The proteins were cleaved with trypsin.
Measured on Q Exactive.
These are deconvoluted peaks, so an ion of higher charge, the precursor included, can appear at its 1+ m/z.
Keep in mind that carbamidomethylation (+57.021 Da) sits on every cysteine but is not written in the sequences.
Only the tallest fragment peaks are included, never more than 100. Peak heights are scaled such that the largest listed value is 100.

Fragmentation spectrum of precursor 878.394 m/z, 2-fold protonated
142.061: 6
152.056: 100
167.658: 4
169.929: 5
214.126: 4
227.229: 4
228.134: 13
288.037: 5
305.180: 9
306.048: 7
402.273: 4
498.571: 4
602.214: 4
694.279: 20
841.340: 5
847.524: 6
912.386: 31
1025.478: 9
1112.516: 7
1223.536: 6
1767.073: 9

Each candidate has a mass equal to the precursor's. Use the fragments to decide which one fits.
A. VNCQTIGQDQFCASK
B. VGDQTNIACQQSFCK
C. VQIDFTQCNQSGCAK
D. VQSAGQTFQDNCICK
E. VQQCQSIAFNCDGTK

Pick E, VQQCQSIAFNCDGTK. b and y ions that find a matching peak: 1 for A, 0 for B, 1 for C, 1 for D and 7 for E.

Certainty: 0.99
Assignments: 228.134 (b2) | 305.180 (y3) | 694.279 (y6) | 841.340 (y7) | 912.386 (y8) | 1025.478 (y9) | 1112.516 (y10) | 1223.536 (y11-NH3)